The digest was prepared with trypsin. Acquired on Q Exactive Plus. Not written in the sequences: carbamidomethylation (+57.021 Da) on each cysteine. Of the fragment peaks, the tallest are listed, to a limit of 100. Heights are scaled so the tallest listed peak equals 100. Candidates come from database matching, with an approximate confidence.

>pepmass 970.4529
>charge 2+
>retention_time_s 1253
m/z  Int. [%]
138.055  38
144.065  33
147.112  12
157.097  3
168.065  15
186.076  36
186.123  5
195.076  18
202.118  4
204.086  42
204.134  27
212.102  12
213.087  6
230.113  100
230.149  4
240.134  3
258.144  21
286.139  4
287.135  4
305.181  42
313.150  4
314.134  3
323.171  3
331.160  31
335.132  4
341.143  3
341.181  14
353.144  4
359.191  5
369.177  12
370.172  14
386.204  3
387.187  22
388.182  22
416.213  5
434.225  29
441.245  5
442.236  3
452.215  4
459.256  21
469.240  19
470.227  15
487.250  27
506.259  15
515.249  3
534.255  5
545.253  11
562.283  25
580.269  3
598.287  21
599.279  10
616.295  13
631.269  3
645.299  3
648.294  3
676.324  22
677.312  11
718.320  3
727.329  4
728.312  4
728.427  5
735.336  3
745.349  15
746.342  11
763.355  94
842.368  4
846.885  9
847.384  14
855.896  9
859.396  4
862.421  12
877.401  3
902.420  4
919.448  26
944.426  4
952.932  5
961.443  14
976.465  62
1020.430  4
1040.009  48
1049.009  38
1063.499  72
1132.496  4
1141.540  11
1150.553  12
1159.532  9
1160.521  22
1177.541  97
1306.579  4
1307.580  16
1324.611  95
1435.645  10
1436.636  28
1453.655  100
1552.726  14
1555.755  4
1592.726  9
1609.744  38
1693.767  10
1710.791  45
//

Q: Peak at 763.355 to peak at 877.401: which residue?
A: They sit 114.046 apart, and that matches asparagine (N) (residue mass 114.043).

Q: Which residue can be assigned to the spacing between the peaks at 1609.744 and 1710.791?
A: The difference is 101.047, which corresponds to threonine (T), residue mass 101.048.

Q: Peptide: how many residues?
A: The peptide has 19 residues.

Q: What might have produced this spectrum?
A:
  TQTGVEFNSGGVSNQETGK	firm

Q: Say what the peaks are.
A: 147.112: y1, 157.097: int. GV, 186.123: y2-H2O, 202.118: a2, 204.134: y2, 212.102: b2-H2O, 213.087: b2-NH3, 230.113: b2, 240.134: int. TGV-H2O, 258.144: int. TGV, 286.139: int. GVE, 287.135: int. QTG, 305.181: y3, 313.150: b3-H2O, 314.134: b3-NH3, 331.160: b3, 370.172: b4-H2O, 386.204: int. QTGV, 387.187: int. TGVE, 388.182: b4, 416.213: y4-H2O, 434.225: y4, 459.256: a5, 469.240: b5-H2O, 470.227: b5-NH3, 487.250: b5, 545.253: y5-NH3, 562.283: y5, 580.269: y12-H2O²⁺, 598.287: b6-H2O, 616.295: b6, 676.324: y6, 718.320: y14-H2O²⁺, 727.329: y14²⁺, 745.349: b7-H2O, 746.342: b7-NH3, 763.355: b7, 846.885: y17-H2O²⁺, 847.384: y17-NH3²⁺, 855.896: y17²⁺, 859.396: b8-H2O, 862.421: y8, 877.401: b8, 902.420: y9-NH3, 919.448: y9, 961.443: p-H2O²⁺, 976.465: y10, 1063.499: y11, 1159.532: b12-H2O, 1160.521: b12-NH3, 1177.541: b12, 1307.580: y13-NH3, 1324.611: y13, 1435.645: y14-H2O, 1436.636: y14-NH3, 1453.655: y14, 1552.726: y15, 1592.726: y16-NH3, 1609.744: y16, 1693.767: y17-NH3, 1710.791: y17

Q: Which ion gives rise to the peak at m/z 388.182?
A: mz=388.182; ion=b4; description=the first 4 residues (TQTG), charge 1+

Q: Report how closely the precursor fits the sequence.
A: Theoretical m/z 970.4532; mass error -0.3 ppm.